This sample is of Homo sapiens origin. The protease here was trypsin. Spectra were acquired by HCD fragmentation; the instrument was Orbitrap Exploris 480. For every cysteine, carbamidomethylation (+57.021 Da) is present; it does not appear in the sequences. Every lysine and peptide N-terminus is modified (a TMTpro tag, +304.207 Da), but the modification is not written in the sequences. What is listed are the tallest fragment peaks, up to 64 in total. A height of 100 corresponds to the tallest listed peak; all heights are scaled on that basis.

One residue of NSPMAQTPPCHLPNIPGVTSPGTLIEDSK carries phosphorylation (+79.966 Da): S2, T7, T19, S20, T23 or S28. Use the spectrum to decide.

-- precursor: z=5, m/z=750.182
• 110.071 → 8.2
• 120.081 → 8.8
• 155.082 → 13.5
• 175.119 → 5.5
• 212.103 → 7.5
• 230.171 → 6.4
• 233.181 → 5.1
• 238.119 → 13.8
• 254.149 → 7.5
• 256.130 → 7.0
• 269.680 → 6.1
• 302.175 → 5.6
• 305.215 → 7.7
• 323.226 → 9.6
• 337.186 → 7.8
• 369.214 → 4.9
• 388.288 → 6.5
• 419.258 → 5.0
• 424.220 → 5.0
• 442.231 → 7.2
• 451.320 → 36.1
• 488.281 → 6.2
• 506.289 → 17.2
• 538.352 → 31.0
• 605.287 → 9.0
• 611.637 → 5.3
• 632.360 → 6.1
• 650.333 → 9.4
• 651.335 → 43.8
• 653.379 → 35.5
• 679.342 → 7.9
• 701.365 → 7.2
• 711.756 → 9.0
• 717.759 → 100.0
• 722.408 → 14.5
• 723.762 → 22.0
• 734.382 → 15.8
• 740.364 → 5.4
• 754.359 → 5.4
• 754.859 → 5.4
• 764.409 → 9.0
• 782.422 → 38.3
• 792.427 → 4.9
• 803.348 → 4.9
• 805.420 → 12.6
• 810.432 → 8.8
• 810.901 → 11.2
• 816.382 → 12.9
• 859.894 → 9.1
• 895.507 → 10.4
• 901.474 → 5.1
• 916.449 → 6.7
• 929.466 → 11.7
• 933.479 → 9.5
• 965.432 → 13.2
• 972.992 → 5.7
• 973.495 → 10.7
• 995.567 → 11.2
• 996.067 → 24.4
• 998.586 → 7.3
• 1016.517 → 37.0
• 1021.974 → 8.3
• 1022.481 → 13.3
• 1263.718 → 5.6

For b(2) at 506.289, b(4) at 734.382 and b(5) at 805.420, T7 gives a match and placement on S2 gives none. When tested against b(12)++ at 859.894, b(14)++ at 965.432 and b(15)++ at 1021.974, the placement at T7 holds and the placement at T19 does not. Fits T7, not S20: b(12)++ at 859.894, b(14)++ at 965.432 and b(15)++ at 1021.974. Modified at T7: NSPMAQT[+79.9663]PPCHLPNIPGVTSPGTLIEDSK.

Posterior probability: 99%
Identified fragments:
* 110.071 = immonium H
* 155.082 = PG internal
* 212.103 = PN internal
* 238.119 = PGT-H2O internal
* 254.149 = PGV internal
* 256.130 = PGT internal
* 269.680 = y(2)++
* 305.215 = tag ion
* 369.214 = PGTL internal
* 419.258 = b(1)
* 442.231 = PGVTS internal
* 451.320 = y(1)
* 488.281 = b(2)-H2O
* 506.289 = b(2)
* 538.352 = y(2)
* 605.287 = PPCHL internal
* 632.360 = y(9)++
* 653.379 = y(3)
* 734.382 = b(4)
* 754.359 = b(11)-H3PO4++
* 754.859 = b(11)-H3PO4++ isotope
* 764.409 = y(4)-H2O
* 782.422 = y(4)
* 803.348 = b(11)++
* 805.420 = b(5)
* 810.901 = b(12)-H3PO4++
* 859.894 = b(12)++
* 895.507 = y(5)
* 916.449 = b(6)-NH3
* 933.479 = b(6)
* 965.432 = b(14)++
* 972.992 = b(15)-H3PO4++
* 973.495 = b(15)-H3PO4++ isotope
* 1016.517 = b(7)-H3PO4
* 1021.974 = b(15)++
* 1022.481 = b(15)++ isotope
* 1263.718 = y(9)